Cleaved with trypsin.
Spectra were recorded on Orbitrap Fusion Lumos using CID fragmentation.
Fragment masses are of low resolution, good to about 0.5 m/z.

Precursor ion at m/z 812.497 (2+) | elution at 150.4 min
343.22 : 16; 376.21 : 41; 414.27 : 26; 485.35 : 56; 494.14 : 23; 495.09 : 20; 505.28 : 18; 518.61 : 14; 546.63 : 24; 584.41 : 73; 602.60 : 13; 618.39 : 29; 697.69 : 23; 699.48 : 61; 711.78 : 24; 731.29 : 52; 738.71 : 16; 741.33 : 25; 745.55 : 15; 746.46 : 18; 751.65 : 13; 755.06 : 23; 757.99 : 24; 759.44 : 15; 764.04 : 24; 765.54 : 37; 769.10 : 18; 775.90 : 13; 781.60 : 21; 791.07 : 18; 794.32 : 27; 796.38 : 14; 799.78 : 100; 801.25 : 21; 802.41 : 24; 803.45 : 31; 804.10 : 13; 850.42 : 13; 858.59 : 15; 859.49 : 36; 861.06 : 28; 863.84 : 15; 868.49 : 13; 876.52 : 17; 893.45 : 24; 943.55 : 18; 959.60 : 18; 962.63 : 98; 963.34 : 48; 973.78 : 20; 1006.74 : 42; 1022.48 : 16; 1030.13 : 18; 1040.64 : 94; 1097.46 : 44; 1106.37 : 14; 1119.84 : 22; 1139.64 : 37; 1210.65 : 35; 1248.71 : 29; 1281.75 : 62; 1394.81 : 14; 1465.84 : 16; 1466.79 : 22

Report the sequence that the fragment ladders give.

The precursor is at m/z 812.497, its charge is 2+, and its neutral mass is 1622.979 Da.

In the y series, reading runs from the C-terminus and begins at water plus a proton (19.018):
y1 376.21: +357.19 = K(+229.16)
y2 505.28: +129.07 = E
y3 618.39: +113.11 = L/I
y4 765.54: +147.15 = F
y5 893.45: +127.91 = Q
y6 1040.64: +147.19 = F
y7 1139.64: +99.00 = V
y8 1210.65: +71.01 = A
y9 1281.75: +71.10 = A
Mass difference, last y ion to MH+: 342.24 = L/I with the terminal +229.16

b series, N-terminal residue first, counted from a proton (1.007):
b1 343.22: +342.21 = L/I with the terminal +229.16
b2 414.27: +71.05 = A
b3 485.35: +71.08 = A
b4 584.41: +99.06 = V
b6 859.49: +275.08 = a gap that fits C(+57.02) + D, or F + Q, or M(+15.99) + Q (order open)
b? 1248.71: +389.22 = a gap that this step does not resolve
From: last b ion; to: whole peptide (MH+ - H2O); difference: 357.27 = K(+229.16)

For the matched peptide, [TMT6plex]-LAAVFQFIEK[TMT6plex], the calculated mass is 1622.980 Da. These steps cannot tell L from I.

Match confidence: very high, 99%
Peaks accounted for:
1040.64: y6
584.41: b4
1281.75: y9
485.35: b3
376.21: y1
1139.64: y7
765.54: y4
859.49: b6
1210.65: y8
803.45: p-H2O(2+)
1248.71: b9
618.39: y3
414.27: b2
893.45: y5
505.28: y2
876.52: y5-NH3
343.22: b1